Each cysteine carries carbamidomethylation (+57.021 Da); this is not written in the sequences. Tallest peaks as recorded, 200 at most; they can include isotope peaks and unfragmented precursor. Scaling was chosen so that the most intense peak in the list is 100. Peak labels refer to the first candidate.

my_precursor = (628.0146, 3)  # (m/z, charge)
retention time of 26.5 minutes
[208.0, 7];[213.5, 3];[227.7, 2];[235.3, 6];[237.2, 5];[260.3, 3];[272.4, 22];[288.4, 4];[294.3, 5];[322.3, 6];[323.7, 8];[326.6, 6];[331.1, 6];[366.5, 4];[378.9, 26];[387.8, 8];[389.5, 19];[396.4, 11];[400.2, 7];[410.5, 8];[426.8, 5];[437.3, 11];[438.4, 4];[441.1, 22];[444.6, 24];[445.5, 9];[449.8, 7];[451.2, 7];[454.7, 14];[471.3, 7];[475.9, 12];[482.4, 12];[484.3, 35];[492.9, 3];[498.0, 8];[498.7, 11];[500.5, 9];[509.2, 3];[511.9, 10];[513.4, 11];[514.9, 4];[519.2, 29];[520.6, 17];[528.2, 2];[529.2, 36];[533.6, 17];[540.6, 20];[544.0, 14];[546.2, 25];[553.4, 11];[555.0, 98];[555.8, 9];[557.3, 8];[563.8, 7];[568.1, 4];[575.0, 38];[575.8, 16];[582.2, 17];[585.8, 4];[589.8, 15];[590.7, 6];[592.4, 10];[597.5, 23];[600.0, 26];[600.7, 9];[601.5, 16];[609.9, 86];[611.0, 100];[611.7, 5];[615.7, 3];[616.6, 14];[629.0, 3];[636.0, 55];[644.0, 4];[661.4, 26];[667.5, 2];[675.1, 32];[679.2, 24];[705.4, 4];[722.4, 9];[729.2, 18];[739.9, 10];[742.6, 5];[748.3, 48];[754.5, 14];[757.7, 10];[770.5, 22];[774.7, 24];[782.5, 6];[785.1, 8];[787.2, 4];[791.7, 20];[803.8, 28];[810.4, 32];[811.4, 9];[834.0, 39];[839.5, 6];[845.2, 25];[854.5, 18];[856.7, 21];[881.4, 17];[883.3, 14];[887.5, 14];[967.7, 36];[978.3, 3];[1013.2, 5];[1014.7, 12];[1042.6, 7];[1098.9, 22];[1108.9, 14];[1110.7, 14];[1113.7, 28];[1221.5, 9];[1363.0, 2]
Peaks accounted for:
- y6 2+, 387.8
- y7 2+, 444.6
- b4, 484.3
- b10 2+, 498.7
- b11 2+, 555.0
- y5, 661.4
- y6, 774.7
- b7, 810.4
- b7 isotope, 811.4
- b16 2+ or y16-H2O 2+, 854.5
- y7, 887.5
- b11, 1108.9
Rank 1: RQAQVLNAGGIIQQETR, probability 0.99
Monoisotopic mass: 1881.0181 Da; Error: +2.1 ppm; Matched intensity: 17%; Backbone bonds with an ion: 5 of 16; From protein: Aspartyl/glutamyl-tRNA(Asn/Gln) amidotransferase subunit B (gatB, A0A2T5IMB8); Taxon: Trichococcus patagoniensis; Neutral mass: 1881.022 Da; Order taken from the database: R1-Q4, V5-N7, A8-G10, Q13-R17

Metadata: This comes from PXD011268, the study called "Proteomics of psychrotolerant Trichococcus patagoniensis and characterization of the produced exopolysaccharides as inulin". This one is from Trichococcus patagoniensis. Sample conditions: strain: DSM 18806T; material: cells; treatment: growth at 30 °C; extract: French press lysate, in-gel tryptic digest; fraction: gel slice b. The proteins underwent trypsin digestion. Mass spectrometer LTQ Orbitrap, fragmentation CID. Fragment m/z values are accurate only to about 0.5.